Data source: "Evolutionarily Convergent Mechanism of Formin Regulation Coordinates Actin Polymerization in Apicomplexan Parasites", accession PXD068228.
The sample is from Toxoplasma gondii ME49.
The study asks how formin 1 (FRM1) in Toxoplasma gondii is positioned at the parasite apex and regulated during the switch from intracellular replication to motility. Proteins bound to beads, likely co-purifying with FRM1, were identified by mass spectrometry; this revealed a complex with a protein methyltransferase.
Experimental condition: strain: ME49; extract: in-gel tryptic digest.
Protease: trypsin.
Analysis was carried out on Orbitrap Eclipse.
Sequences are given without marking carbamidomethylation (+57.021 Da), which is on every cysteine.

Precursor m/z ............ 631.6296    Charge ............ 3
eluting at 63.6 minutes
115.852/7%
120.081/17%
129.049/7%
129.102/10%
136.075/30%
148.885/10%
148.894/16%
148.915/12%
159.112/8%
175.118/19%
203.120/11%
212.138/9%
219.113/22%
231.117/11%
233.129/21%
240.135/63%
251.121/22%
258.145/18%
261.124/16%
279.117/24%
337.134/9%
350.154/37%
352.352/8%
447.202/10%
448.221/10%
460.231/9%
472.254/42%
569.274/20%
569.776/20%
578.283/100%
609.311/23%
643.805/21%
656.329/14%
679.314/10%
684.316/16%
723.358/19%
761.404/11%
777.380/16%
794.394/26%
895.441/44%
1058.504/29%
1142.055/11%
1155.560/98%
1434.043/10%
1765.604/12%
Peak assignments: 175.118: y1 +R | 472.254: y4 +PAE | 609.311: y5 +H | 723.358: y6 +N | 794.394: y7 +A | 895.441: y8 +T | 448.221: y8++ | 1058.504: y9 +Y | 1155.560: y10 +P | 578.283: y10++ | 643.805: y11++ +M | 679.314: y12++ +A | 258.145: b3 +GTV | 569.274: y10-H2O++ | 569.776: y10-NH3++ | 240.135: b3-H2O | 203.120: int. VM-CO | 219.113: int. FA | 231.117: int. VM | 233.129: int. PY-CO | 251.121: int. MF-CO | 261.124: int. PY | 279.117: int. MF | 350.154: int. MFA | 684.316: int. PYTANH | 120.081: immonium F | 136.075: immonium Y
First choice: GTVMFAMPYTANHPAER
Assignment confidence: confident, 99%
Calculated mass: 1891.8709 Da; Precursor mass error: -2.1 ppm; Share of listed intensity explained: 81%; Cleavages seen: 11 of 16; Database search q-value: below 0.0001; Order not fixed by the main ion series: G1-V3, M4-F5, P14-E16